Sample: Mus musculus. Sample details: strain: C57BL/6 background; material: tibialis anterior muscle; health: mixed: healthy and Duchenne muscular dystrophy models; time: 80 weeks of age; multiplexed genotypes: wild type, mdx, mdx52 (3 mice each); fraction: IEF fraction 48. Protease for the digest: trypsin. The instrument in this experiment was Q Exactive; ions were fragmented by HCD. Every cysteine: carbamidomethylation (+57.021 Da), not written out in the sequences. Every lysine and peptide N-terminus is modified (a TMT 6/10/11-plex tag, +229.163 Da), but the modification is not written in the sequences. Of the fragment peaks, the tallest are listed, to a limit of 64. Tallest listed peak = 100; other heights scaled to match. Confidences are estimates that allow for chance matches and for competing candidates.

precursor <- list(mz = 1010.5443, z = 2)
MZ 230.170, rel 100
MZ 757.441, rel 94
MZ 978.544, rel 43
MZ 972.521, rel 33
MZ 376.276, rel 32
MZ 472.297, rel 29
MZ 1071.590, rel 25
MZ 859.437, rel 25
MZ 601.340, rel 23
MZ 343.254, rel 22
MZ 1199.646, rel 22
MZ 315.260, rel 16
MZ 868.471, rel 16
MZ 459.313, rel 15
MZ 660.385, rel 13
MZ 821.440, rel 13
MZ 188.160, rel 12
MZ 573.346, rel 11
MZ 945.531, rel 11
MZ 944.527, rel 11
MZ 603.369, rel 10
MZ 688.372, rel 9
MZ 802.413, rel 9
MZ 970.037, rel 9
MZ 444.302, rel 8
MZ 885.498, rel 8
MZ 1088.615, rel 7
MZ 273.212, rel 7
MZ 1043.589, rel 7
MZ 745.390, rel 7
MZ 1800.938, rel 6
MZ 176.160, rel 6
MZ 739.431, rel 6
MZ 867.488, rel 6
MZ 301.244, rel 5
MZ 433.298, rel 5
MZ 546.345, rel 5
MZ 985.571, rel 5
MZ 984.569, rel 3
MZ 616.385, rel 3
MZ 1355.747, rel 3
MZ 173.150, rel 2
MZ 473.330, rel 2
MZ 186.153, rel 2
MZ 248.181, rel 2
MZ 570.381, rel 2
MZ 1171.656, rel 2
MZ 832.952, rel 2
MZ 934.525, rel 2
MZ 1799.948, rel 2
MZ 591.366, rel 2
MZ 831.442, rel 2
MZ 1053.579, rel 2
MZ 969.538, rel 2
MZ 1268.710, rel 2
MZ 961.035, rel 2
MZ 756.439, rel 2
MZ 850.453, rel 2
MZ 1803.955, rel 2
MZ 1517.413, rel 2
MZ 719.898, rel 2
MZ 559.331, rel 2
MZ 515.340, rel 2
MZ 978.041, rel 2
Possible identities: {"LEESGGGLVQPGGSM[Oxidation]K": "uncertain", "IEESGGGLVQPGGSM[Oxidation]K": "uncertain"}
The I/L forms fit the peaks equally well.
Marked peaks under the best match: 230.170 (whole tag), 315.260 (a1+), 343.254 (b1+), 376.276 (y1+), 444.302 (a2+), 459.313 (y2-CH4SO+), 472.297 (b2+), 546.345 (y3-CH4SO+), 573.346 (a3+), 601.340 (b3+), 603.369 (y4-CH4SO+), 660.385 (y5-CH4SO+), 688.372 (b4+), 745.390 (b5+), 757.441 (y6-CH4SO+), 802.413 (b6+), 821.440 (y6+), 831.442 (a7+), 859.437 (b7+), 885.498 (y7-CH4SO+), 944.527 (a8+), 945.531 (a8+ iso1), 972.521 (b8+), 978.544 (parent-CH4SO++), 984.569 (y8-CH4SO+), 1043.589 (a9+), 1053.579 (b9-H2O+), 1071.590 (b9+), 1171.656 (a10+), 1199.646 (b10+), 1268.710 (y12-CH4SO+), 1355.747 (y13-CH4SO+)